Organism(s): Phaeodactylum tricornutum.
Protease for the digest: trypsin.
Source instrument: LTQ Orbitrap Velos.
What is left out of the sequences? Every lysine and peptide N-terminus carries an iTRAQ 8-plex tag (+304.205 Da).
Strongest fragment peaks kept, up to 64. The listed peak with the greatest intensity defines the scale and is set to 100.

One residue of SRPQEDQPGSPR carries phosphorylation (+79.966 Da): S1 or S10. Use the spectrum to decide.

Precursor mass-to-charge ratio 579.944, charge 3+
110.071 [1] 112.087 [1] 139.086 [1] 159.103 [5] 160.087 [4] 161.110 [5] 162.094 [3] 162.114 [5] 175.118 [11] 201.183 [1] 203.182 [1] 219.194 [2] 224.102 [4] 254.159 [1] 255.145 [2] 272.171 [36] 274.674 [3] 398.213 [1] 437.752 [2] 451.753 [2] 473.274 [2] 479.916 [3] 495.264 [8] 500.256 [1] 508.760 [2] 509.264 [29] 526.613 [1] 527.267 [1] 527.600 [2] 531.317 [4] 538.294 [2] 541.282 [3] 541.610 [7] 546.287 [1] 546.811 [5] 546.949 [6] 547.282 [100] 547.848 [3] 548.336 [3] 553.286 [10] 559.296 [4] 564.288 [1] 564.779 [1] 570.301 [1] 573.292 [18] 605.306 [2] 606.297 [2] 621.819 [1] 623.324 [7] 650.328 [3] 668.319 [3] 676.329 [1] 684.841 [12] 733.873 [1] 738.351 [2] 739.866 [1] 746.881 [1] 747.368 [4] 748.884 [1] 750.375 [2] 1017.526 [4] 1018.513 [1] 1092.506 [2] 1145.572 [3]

There is a fit between b6++ at 509.264, b7++ at 573.292 and b6 at 1017.526 and S10, and none between b6++ at 509.264, b7++ at 573.292 and b6 at 1017.526 and S1. It sits on S10: SRPQEDQPGS[+79.9663]PR.

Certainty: 0.99
Assigned peaks: 112.09 (immonium R-NH3), 175.12 (y1), 254.16 (y2-H2O), 255.15 (y2-NH3), 272.17 (y2), 274.67 (b2++), 398.21 (y4-H3PO4), 451.75 (b5++), 495.26 (y5-H3PO4), 500.26 (b6-H2O++), 509.26 (b6++), 531.32 (b2-NH3), 547.28 (precursor-H3PO4+++), 548.34 (b2), 564.29 (b7-H2O++), 564.78 (b7-NH3++), 573.29 (b7++), 621.82 (b8++), 623.32 (y6-H3PO4), 650.33 (b9++), 684.84 (b10-H3PO4++), 738.35 (y7-H3PO4), 1017.53 (b6), 1092.51 (y10-H3PO4), 1145.57 (b7)